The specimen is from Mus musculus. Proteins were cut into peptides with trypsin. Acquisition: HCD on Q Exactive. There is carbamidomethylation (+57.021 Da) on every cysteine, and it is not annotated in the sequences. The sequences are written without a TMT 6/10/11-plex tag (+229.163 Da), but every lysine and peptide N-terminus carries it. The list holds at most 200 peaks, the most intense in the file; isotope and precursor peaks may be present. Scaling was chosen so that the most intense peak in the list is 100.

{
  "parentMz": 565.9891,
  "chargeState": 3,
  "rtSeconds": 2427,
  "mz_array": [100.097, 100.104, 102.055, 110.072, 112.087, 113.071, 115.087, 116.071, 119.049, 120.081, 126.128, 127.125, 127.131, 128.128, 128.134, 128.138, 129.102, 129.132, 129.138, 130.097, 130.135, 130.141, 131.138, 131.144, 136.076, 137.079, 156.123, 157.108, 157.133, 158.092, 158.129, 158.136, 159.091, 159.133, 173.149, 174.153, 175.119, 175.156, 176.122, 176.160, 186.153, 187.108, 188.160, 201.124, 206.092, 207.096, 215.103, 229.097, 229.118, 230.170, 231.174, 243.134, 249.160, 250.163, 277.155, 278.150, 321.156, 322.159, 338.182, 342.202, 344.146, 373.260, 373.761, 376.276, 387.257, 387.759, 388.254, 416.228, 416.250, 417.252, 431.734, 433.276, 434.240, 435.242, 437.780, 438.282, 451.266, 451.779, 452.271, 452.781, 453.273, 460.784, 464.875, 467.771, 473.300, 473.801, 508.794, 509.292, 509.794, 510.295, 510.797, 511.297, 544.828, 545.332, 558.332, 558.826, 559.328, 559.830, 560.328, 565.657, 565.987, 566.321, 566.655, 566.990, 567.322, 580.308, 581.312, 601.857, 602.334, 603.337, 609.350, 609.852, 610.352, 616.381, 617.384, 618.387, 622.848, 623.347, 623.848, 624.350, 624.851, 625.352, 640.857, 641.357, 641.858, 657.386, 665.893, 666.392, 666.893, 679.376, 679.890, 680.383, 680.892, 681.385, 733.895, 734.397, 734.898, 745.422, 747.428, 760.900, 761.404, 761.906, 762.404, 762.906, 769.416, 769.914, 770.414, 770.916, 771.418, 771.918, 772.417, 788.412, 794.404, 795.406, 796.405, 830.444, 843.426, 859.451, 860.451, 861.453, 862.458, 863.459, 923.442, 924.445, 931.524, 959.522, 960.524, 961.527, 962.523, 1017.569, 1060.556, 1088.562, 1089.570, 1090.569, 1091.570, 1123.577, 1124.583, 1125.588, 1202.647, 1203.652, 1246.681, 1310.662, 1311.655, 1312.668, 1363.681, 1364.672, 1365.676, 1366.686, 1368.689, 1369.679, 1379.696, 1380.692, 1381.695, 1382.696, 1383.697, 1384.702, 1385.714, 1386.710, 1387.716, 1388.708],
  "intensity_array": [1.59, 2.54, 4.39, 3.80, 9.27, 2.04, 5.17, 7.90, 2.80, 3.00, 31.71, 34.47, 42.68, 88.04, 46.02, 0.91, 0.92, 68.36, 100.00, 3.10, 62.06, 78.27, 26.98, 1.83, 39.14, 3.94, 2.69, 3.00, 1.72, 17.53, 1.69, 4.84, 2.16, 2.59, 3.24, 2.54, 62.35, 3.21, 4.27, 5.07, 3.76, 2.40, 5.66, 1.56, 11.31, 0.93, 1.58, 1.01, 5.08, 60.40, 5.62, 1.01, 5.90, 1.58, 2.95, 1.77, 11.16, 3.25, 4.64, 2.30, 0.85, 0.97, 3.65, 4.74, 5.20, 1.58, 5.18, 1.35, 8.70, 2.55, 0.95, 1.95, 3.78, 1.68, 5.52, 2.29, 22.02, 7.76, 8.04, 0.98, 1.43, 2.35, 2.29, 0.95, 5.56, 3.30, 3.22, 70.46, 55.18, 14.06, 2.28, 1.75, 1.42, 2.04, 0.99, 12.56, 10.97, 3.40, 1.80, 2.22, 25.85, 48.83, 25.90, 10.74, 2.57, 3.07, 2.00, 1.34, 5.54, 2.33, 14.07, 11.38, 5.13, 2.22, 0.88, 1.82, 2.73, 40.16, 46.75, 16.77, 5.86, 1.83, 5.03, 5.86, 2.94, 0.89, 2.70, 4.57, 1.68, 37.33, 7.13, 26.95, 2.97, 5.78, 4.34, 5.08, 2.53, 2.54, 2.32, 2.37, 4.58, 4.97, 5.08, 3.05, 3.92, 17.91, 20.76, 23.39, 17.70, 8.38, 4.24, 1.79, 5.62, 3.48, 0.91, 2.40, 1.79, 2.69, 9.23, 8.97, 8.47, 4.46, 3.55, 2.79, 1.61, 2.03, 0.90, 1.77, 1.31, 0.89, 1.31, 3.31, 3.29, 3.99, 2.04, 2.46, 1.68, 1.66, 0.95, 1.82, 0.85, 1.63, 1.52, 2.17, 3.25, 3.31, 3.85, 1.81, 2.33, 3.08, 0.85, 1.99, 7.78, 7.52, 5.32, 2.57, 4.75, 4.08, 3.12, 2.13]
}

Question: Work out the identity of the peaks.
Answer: y1 175.12 | y2 338.18 | y3 451.27 | y4 580.31 | y5 679.38 | y6 794.40 | y7 923.44 | y8^2 640.86 | b1 416.25 | b2^2 387.26 | b3^2 451.78 | b4 1017.57 | b4^2 509.29 | b5^2 558.83 | b6^2 623.35 | b7^2 679.89 | y1-H2O 157.11 | y1-NH3 158.09 | y2-NH3 321.16 | y3-NH3 434.24 | a1 388.25 | prec^3 565.99 | int. DV-CO 187.11 | int. VE-CO 201.12 | int. DV 215.10 | int. VE 229.12 | int. EL 243.13 | int. LY-CO 249.16 | int. LY 277.16 | int. VEL 342.20 | int. EDV 344.15 | int. KED 602.33 | immonium E 102.06 | immonium R-NH3 112.09 | immonium Y 136.08 | immonium W 159.09 | cleaved tag 230.17 | reporter ion 126.13 | reporter ion 127.13 | reporter ion 127.13 | reporter ion 128.13 | reporter ion 128.13 | reporter ion 128.14 | reporter ion 129.13 | reporter ion 129.14 | reporter ion 130.14 | reporter ion 130.14 | reporter ion 131.14 | reporter ion 131.14 | immonium Y M+1 137.08 | y1 M+1 176.12 | cleaved tag M+1 231.17 | int. LY-CO M+1 250.16 | y2-NH3 M+1 322.16 | b2^2 M+1 387.76 | b1 M+1 417.25 | y3-NH3 M+1 435.24 | y3 M+1 452.27 | y3 M+2 453.27 | b4^2 M+1 509.79 | b4^2 M+2 510.30 | b4^2 M+3 510.80 | b5^2 M+1 559.33 | b5^2 M+2 559.83 | b5^2 M+3 560.33 | prec^3 M+1 566.32 | prec^3 M+2 566.66 | prec^3 M+3 566.99 | y4 M+1 581.31 | int. KED M+1 603.34 | b6^2 M+1 623.85 | b6^2 M+2 624.35 | b6^2 M+3 624.85 | y8^2 M+1 641.36 | y8^2 M+2 641.86 | y5 M+1 680.38 | y5 M+2 681.39 | y6 M+1 795.41 | y6 M+2 796.41 | y7 M+1 924.45

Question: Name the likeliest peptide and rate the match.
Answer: WKEDVELYR (near certain, 99%)

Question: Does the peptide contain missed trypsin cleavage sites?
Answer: Missed sites: 1, after K2.

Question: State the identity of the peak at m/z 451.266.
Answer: m/z 451.266 represents y3, namely the last 3 residues (LYR), charge 1+.